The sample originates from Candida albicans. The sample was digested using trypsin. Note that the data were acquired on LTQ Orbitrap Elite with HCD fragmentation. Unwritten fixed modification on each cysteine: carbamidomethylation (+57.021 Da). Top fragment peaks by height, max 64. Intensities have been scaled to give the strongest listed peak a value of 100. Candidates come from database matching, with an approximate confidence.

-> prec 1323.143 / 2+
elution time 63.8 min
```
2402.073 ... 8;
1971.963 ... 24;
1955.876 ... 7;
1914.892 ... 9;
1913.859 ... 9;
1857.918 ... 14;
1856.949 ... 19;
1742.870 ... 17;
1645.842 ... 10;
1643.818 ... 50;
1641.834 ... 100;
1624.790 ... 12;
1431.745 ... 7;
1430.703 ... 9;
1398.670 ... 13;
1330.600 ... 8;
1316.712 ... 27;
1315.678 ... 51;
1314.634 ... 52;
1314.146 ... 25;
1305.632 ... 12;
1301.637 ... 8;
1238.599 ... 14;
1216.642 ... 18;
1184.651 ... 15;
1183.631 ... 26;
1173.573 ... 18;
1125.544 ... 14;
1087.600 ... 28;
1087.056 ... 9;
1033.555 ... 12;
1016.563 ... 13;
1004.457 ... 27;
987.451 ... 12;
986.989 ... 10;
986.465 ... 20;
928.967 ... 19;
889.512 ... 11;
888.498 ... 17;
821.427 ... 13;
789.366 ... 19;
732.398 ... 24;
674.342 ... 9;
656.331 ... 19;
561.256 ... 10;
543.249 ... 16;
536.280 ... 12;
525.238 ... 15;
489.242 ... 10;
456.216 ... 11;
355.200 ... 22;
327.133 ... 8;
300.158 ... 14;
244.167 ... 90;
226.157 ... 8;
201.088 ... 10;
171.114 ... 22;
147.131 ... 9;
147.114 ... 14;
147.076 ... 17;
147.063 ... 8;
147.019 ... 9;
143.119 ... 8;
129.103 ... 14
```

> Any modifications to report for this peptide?
None.

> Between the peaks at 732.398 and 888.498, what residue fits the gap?
That is a gap of 156.100, so it matches arginine (R) (residue mass 156.101).

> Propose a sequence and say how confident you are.
VAESSSIDNTPNDVEAQRPVYEPK (firm)

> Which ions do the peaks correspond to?
* 129.10 = y1-18
* 143.12 = a2
* 147.11 = y1
* 171.11 = b2
* 201.09 = AE internal
* 226.16 = y2-18
* 244.17 = y2
* 300.16 = b3
* 327.13 = PND internal
* 355.20 = y3-18
* 456.22 = b5-18
* 536.28 = y4
* 543.25 = b6-18
* 561.26 = b6
* 656.33 = b7-18
* 674.34 = b7
* 732.40 = y6
* 789.37 = b8
* 821.43 = y14^2
* 888.50 = y7
* 928.97 = y16^2
* 986.47 = y17^2
* 987.45 = b10-17
* 1004.46 = b10
* 1016.56 = y8
* 1087.60 = y9
* 1173.57 = y21^2
* 1216.64 = y10
* 1314.15 = parent-18^2
* 1314.63 = parent-17^2
* 1330.60 = b13
* 1624.79 = y14-17
* 1641.83 = y14
* 1742.87 = y15
* 1856.95 = y16
* 1971.96 = y17